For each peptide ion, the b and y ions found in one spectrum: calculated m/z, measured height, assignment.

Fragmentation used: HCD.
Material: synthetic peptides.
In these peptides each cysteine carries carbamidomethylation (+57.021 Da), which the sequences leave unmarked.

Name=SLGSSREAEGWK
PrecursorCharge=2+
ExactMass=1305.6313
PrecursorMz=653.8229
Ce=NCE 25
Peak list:
[147.1128,69] y1
[201.1234,25] b2
[258.1448,4] b3
[333.1921,27] y2
[390.2136,92] y3
[481.7382,3] y8++
[519.2562,10] y4
[525.2542,6] y9++
[553.7649,66] y10++
[580.7702,20] b11++
[588.3100,5] b6
[590.2933,16] y5
[610.3069,14] y11++
[717.3526,12] b7
[719.3359,7] y6
[788.3897,16] b8
[917.4323,100] b9
[962.4690,8] y8
[974.4537,61] b10
[1049.5011,6] y9
[1106.5225,37] y10
[1160.5331,92] b11

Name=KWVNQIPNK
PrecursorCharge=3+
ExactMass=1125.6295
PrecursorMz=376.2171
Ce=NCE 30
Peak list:
[147.1128,25] y1
[158.0944,2] b2++
[179.6079,5] y3++
[261.1557,34] y2
[264.6501,10] b4++
[315.1815,5] b2
[358.2085,100] y3
[414.2500,18] b3
[471.2926,4] y4
[528.2929,9] b4
[656.3515,20] b5

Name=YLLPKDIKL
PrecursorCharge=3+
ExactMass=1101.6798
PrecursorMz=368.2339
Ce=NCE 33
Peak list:
[132.1019,37] y1
[260.1969,76] y2
[277.1547,30] b2
[308.7050,5] y5++
[357.2314,92] y6++
[373.2809,32] y3
[390.2387,2] b3
[413.7735,7] y7++
[486.2999,6] b8++
[487.2915,2] b4
[488.3079,30] y4
[616.4028,43] y5
[713.4556,100] y6
[826.5397,3] y7

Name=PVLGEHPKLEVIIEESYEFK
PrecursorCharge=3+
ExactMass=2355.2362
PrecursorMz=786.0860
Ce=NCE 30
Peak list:
[147.1128,18] y1
[197.1284,86] b2
[294.1812,29] y2
[310.2125,16] b3
[423.2238,10] y3
[496.2766,8] b5
[550.8086,21] b10++
[600.3428,49] b11++
[633.3355,33] b6
[656.8848,35] b12++
[673.3192,24] y5
[802.3618,29] y6
[842.4694,10] b15++
[862.4613,21] y14++
[931.4044,71] y7
[1024.0227,30] y17++
[1044.4884,92] y8
[1080.5648,100] y18++
[1100.6099,7] b10
[1130.0990,21] y19++
[1157.5725,31] y9
[1199.6783,20] b11
[1312.7623,9] b12
[1385.6835,6] y11
[1498.7676,7] y12
[1723.9153,7] y14

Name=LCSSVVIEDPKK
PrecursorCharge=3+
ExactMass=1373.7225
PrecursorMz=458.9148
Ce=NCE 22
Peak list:
[147.1128,16] y1
[186.6339,6] y3++
[274.1220,35] b2
[308.6687,7] y5++
[365.2107,27] y6++
[372.2605,27] y3
[414.7449,7] y7++
[464.2791,5] y8++
[487.2875,16] y4
[547.2545,29] b5
[551.3112,100] y10++
[616.3301,70] y5
[631.3265,95] y11++
[646.3229,27] b6
[729.4141,60] y6
[828.4825,22] y7

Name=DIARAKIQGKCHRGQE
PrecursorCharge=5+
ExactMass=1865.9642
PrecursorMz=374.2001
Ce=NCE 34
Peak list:
[148.0604,100] y1
[229.1183,21] b2
[456.2565,18] b4
[486.2274,48] y8++
[546.9584,26] y14+++
[606.7988,12] y10++
[626.3005,31] y5
[786.3312,18] y6

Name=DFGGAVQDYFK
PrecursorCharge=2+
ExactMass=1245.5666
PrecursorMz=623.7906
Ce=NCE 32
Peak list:
[147.1128,13] y1
[263.1026,44] b2
[294.1812,21] y2
[320.1241,14] b3
[350.6687,1] y5++
[377.1456,14] b4
[400.2029,3] y6++
[435.7214,1] y7++
[448.1827,14] b5
[457.2445,27] y3
[492.7429,1] y9++
[547.2511,2] b6
[566.2771,1] y10++
[572.2715,29] y4
[675.3097,1] b7
[700.3301,37] y5
[790.3366,1] b8
[799.3985,37] y6
[870.4356,14] y7
[927.4570,24] y8
[984.4785,100] y9
[1131.5470,1] y10

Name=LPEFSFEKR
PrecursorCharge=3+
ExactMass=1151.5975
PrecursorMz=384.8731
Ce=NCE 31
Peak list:
[152.1106,1] y2++
[175.1190,54] y1
[211.1441,4] b2
[216.6319,1] y3++
[290.1661,9] y4++
[303.2139,62] y2
[333.6821,20] y5++
[340.1867,1] b3
[407.2163,31] y6++
[432.2565,36] y3
[471.7376,21] y7++
[520.2640,33] y8++
[574.2871,1] b5
[579.3250,31] y4
[666.3569,77] y5
[813.4254,100] y6
[942.4680,49] y7

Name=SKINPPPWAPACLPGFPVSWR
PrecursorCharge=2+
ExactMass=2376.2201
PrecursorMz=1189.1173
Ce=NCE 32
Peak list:
[175.1190,7] y1
[216.1343,7] b2
[329.2183,6] b3
[443.2613,6] b4
[448.2303,2] y3
[540.3140,13] b5
[637.3668,5] b6
[644.3515,14] y5
[693.8530,2] y12++
[791.4199,2] y6
[848.4413,2] y7
[870.9376,9] y15++
[919.4640,63] y16++
[920.4988,4] b8
[945.4941,27] y8
[967.9904,100] y17++
[991.5359,15] b9
[1025.0118,3] y18++
[1058.5781,5] y9
[1145.6013,2] y20++
[1218.6088,4] y10
[1289.6460,2] y11
[1386.6987,65] y12
[1432.7406,3] b13
[1457.7358,18] y13
[1643.8152,5] y14
[1733.8832,2] b16
[1740.8679,21] y15
[1837.9207,25] y16
[1934.9734,16] y17

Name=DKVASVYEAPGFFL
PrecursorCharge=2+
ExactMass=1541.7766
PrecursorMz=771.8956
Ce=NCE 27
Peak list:
[132.1019,4] y1
[244.1292,5] b2
[279.1703,72] y2
[343.1976,5] b3
[414.2347,11] b4
[426.2387,3] y3
[446.7242,1] b8++
[482.2427,1] b9++
[483.2602,3] y4
[501.2667,6] b5
[530.7691,1] b10++
[559.2798,3] b11++
[580.3130,100] y5
[600.3351,23] b6
[632.8140,7] b12++
[651.3501,25] y6
[706.3483,7] b13++
[763.3985,11] b7
[780.3926,3] y7
[892.4411,14] b8
[943.4560,9] y8
[963.4782,41] b9
[1042.5244,1] y9
[1060.5310,1] b10
[1117.5524,11] b11
[1129.5564,1] y10
[1264.6208,35] b12
[1411.6892,2] b13

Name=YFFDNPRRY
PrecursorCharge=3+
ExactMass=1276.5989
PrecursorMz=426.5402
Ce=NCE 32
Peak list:
[182.0812,4] y1
[296.1717,6] y4++
[311.1390,2] b2
[338.1823,5] y2
[353.1932,73] y5++
[410.7067,14] y6++
[484.2408,100] y7++
[557.7751,100] y8++
[591.3362,1] y4
[705.3791,1] y5
[820.4060,2] y6